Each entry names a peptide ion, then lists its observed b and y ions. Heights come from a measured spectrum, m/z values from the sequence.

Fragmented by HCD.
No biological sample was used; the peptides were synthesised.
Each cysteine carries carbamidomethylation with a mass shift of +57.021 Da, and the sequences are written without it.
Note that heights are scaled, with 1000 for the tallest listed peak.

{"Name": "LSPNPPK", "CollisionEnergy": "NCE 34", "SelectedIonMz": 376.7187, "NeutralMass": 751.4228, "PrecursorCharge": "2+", "peaks": [[147.113,32,"y1"],[201.123,90,"b2"],[244.166,14,"y2"],[276.661,450,"y5^2"],[298.176,1000,"b3"],[320.177,13,"y6^2"],[455.261,387,"y4"],[552.314,506,"y5"]]}

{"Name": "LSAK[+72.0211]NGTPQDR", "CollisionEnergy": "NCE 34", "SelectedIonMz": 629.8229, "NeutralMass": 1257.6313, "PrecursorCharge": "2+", "peaks": [[175.119,1000,"y1"],[201.123,99,"b2"],[272.160,41,"b3"],[290.146,40,"y2"],[418.204,14,"y3"],[494.246,27,"y8^2"],[515.257,249,"y4"],[616.305,74,"y5"],[673.326,202,"y6"],[787.369,505,"y7"],[987.485,97,"y8"],[1058.522,114,"y9"],[1145.555,55,"y10"]]}

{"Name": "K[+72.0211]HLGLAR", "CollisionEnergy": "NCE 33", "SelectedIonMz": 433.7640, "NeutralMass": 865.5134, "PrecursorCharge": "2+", "peaks": [[175.119,289,"y1"],[246.156,44,"y2"],[311.190,11,"b5^2"],[333.706,476,"y6^2"],[338.182,707,"b2"],[359.240,18,"y3"],[416.262,623,"y4"],[451.266,92,"b3"],[508.288,24,"b4"],[529.346,1000,"y5"],[621.372,18,"b5"],[666.405,273,"y6"],[692.409,14,"b6"]]}

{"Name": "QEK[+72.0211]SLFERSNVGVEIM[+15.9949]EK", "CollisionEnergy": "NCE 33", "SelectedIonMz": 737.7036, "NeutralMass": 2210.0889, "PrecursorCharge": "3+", "peaks": [[147.113,1000,"y1"],[212.099,134,"y3^2"],[258.108,260,"b2"],[276.155,91,"y2"],[646.318,86,"b10^2"],[777.385,85,"y13^2"],[877.443,271,"y15^2"],[920.476,500,"y8"],[1034.519,260,"y9"],[1090.553,170,"b8"],[1121.551,228,"y10"],[1177.585,295,"b9"],[1291.628,168,"b10"]]}

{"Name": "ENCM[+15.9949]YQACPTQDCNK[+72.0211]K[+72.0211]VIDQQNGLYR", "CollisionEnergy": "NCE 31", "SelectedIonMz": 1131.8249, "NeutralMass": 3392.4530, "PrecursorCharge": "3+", "peaks": [[175.119,46,"y1"],[244.093,6,"b2"],[338.182,11,"y2"],[451.266,17,"y3"],[497.241,17,"y8^2"],[508.288,8,"y4"],[622.331,51,"y5"],[750.389,16,"y6"],[803.433,9,"y12^2"],[842.281,13,"b6"],[878.448,42,"y7"],[993.475,60,"y8"],[997.984,21,"y15^2"],[1106.559,55,"y9"],[1161.063,1000,"y18^2"],[1205.627,49,"y10"],[1405.743,40,"y11"],[1472.104,31,"b23^2"]]}

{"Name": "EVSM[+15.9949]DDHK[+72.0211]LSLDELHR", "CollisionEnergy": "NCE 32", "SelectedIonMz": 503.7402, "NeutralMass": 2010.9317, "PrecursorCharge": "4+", "peaks": [[156.593,69,"y2^2"],[175.119,1000,"y1"],[213.135,140,"y3^2"],[229.118,211,"b2"],[277.656,52,"y4^2"],[312.178,230,"y2"],[316.150,104,"b3"],[335.169,105,"y5^2"],[391.711,57,"y6^2"],[394.887,15,"y9^3"],[425.262,162,"y3"],[435.227,86,"y7^2"],[440.574,24,"y10^3"],[491.769,20,"y8^2"],[517.258,99,"y12^3"],[554.305,172,"y4"],[591.828,32,"y9^2"],[595.281,111,"y14^3"],[660.357,208,"y10^2"],[669.331,332,"y5"],[717.870,2,"y11^2"],[775.384,114,"y12^2"],[782.416,189,"y6"],[830.299,4,"b7"],[848.902,18,"y13^2"],[869.448,119,"y7"],[892.418,9,"y14^2"],[919.417,6,"b15^2"],[982.532,21,"y8"]]}

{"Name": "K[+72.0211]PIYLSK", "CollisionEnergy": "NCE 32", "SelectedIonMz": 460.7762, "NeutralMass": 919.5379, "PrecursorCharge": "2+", "peaks": [[147.113,1000,"y1"],[234.145,422,"y2"],[298.176,150,"b2"],[347.229,602,"y3"],[360.718,173,"y6^2"],[411.260,128,"b3"],[510.292,238,"y4"],[574.324,110,"b4"],[623.376,116,"y5"],[720.429,613,"y6"]]}